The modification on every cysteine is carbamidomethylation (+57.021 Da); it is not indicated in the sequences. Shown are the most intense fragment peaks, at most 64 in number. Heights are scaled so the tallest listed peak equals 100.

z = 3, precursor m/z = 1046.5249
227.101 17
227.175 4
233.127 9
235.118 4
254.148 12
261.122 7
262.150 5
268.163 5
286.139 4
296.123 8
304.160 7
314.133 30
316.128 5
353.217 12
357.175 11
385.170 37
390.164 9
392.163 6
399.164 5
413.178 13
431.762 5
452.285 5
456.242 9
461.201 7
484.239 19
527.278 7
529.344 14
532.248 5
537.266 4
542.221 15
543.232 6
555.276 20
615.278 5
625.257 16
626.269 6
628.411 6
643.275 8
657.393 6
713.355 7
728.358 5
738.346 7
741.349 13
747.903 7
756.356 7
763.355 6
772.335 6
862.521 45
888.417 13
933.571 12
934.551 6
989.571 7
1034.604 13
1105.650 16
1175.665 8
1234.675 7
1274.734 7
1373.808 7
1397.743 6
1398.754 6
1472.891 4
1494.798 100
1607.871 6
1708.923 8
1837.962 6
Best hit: PTDAVAWFPEWETLPYEATAPHVGLIAR
Confidence: 99%
PTMs: none
Theoretical neutral mass: 3136.5658 Da
Precursor error: -4.1 ppm
Explained intensity: 76%
Bond coverage: 18 of 27
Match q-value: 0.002
Protein match: Transcription-repair-coupling factor (mfd, A0A0K2GJ73)
Precursor neutral mass: 3136.553 Da
Residues the ladder does not order: P1-D3, P9-W11, P21-H22, G24-R28
What each peak is: 529.344: y5; 628.411: y6; 862.521: y8; 431.762: y8++; 933.571: y9; 1034.604: y10; 1105.650: y11; 1234.675: y12; 1397.743: y13; 1494.798: y14; 747.903: y14++; 1607.871: y15; 1708.923: y16; 1837.962: y17; 314.133: b3; 385.170: b4; 484.239: b5; 555.276: b6; 741.349: b7; 888.417: b8; 296.123: b3-H2O; 537.266: b6-H2O; 286.139: a3; 357.175: a4; 456.242: a5; 527.278: a6; 713.355: a7; 227.101: internal PE; 227.175: internal LI; 233.127: internal PY-CO; 235.118: internal PH; 261.122: internal PY; 316.128: internal EW; 390.164: internal PYE; 413.178: internal PEW; 461.201: internal PYEA; 542.221: internal PEWE; 756.356: internal PEWETL; 1398.754: y13 isotope

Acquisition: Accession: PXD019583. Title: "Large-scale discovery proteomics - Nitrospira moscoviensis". The sample was sourced from Nitrospira moscoviensis. Enzyme used for proteolysis: trypsin. The data come from Q Exactive.